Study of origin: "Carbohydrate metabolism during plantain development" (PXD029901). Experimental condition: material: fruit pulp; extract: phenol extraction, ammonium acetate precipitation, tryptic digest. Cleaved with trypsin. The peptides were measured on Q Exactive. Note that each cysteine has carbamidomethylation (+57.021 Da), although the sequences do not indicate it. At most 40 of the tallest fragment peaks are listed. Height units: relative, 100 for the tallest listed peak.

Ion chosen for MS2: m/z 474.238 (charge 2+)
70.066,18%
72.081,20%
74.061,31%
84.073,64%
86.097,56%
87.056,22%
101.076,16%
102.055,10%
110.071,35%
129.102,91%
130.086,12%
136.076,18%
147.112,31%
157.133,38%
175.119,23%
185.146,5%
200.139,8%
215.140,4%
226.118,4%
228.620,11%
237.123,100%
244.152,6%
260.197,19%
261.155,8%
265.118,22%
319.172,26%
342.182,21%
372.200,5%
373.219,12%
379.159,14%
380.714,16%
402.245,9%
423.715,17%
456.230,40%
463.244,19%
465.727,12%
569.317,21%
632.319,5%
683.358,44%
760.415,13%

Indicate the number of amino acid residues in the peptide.
8 residues long.

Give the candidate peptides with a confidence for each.
TYNLHGSR
ID confidence: 99%
Next best: none

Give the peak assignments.
y_1+ 175.119 | y_3+ 319.172 | y_4+ 456.230 | y_4++ 228.620 | y_5+ 569.317 | y_6+ 683.358 | y_6++ 342.182 | y_7++ 423.715 | b_2+ 265.118 | b_3+ 379.159 | a_1+ 74.061 | a_2+ 237.123 | p-NH3++ 465.727 | L/I immonium 86.097 | N immonium 87.056 | H immonium 110.071 | Y immonium 136.076